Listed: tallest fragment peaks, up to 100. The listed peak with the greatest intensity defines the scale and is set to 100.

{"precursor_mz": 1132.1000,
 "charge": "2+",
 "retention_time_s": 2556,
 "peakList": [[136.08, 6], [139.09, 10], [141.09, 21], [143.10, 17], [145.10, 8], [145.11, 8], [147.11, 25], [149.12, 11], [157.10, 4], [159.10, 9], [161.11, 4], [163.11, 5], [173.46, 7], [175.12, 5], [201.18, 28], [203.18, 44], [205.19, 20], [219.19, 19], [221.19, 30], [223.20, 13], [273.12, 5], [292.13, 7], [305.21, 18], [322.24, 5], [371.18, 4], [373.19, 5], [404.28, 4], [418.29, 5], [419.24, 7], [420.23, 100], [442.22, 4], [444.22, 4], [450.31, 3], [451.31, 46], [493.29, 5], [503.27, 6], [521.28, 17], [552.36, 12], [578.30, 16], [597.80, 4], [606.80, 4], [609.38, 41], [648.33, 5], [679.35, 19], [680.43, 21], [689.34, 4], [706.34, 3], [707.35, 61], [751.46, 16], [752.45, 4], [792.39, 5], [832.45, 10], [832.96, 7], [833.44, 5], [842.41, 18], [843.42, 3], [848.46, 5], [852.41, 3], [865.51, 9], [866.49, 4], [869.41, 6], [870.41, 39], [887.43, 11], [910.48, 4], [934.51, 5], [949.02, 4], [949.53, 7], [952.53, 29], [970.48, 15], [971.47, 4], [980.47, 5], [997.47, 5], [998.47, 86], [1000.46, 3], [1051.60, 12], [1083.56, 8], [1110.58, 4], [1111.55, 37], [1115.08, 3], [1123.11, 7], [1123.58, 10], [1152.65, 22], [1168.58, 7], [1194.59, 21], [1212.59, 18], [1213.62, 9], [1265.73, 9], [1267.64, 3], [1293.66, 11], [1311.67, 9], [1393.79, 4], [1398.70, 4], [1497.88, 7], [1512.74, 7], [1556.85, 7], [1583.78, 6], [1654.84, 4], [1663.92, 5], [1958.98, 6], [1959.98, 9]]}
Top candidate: (+304.21)-DTGEYQITVSNAAGTK(+304.21)
ID confidence: confident
Formula: C83[13C]14H159N25[15N]2O34
Calculated monoisotopic mass: 2262.1953 Da
Explained intensity: 62%
Cleavages seen: 15 of 15
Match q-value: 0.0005
Neutral mass: 2262.185 Da
Order not shown by the fragments: none
Ions assigned: 136.08 (immonium Y), 273.12 (SNA internal), 292.13 (YQ internal), 305.21 (whole tag), 420.23 (b1), 451.31 (y1), 493.29 (a2), 503.27 (b2-H2O), 521.28 (b2), 552.36 (y2), 578.30 (b3), 609.38 (y3), 679.35 (a4), 680.43 (y4), 689.34 (b4-H2O), 707.35 (b4), 751.46 (y5), 842.41 (a5), 852.41 (b5-H2O), 865.51 (y6), 870.41 (b5), 934.51 (y7-H2O), 952.53 (y7), 970.48 (a6), 980.47 (b6-H2O), 998.47 (b6), 1051.60 (y8), 1083.56 (a7), 1111.55 (b7), 1123.11 (precursor-H2O(2+)), 1123.58 (precursor-NH3(2+)), 1152.65 (y9), 1194.59 (b8-H2O), 1212.59 (b8), 1265.73 (y10), 1293.66 (b9-H2O), 1311.67 (b9), 1393.79 (y11), 1398.70 (b10), 1512.74 (b11), 1556.85 (y12), 1583.78 (b12)

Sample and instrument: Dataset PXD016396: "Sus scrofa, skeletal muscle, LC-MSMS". The origin of the sample is Sus scrofa domesticus. The sample: run type: fraction series; strain: Duroc x Landrace x Large White crossbred; material: longissimus dorsi skeletal muscle; multiplexed diets: control (1.31% lysine), lysine deficiency (0.83% lysine), lysine rescue, pooled reference; fraction: 10. Enzyme: trypsin. Spectra were acquired by HCD fragmentation; the instrument was Orbitrap Fusion.